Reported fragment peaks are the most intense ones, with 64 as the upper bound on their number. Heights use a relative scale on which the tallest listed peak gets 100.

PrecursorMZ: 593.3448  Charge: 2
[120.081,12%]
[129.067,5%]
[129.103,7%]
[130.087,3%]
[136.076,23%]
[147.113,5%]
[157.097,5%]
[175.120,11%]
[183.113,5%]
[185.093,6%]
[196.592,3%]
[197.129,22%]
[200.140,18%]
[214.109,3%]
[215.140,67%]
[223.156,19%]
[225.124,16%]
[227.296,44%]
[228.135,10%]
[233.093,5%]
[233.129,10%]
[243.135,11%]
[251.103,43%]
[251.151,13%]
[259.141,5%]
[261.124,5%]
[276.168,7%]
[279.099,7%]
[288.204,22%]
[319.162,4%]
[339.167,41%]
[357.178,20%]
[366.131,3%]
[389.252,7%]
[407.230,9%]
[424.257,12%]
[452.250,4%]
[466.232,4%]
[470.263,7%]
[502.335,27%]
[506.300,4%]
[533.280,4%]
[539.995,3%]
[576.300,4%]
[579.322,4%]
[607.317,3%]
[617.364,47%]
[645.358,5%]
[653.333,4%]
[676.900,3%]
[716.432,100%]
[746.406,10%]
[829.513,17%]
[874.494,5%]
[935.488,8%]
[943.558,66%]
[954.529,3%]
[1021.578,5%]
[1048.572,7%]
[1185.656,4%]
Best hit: EINIVDLLTR
Estimated confidence: 0.99
Modifications: none | Formula: C52H92N14O17 | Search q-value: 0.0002 | Measured neutral mass: 1184.675 Da
Peak annotations: [(175.120, "y1"), (200.140, "IN-CO internal"), (215.140, "a2"), (225.124, "b2-H2O"), (228.135, "IN internal"), (243.135, "b2"), (259.141, "y2-NH3"), (276.168, "y2"), (339.167, "b3-H2O"), (357.178, "b3"), (389.252, "y3"), (452.250, "b4-H2O"), (470.263, "b4"), (502.335, "y4"), (617.364, "y5"), (716.432, "y6"), (829.513, "y7"), (943.558, "y8")]

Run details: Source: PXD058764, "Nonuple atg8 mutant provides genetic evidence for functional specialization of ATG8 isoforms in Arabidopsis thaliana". Species of origin: Arabidopsis thaliana. Sample conditions: strain: Col-0; material: seedlings, 7-day-old; extract: streptavidin pull-down of biotinylated proteins, on-bead trypsin digest. The proteins underwent trypsin digestion. The instrument in this experiment was Orbitrap Exploris 480; ions were fragmented by HCD.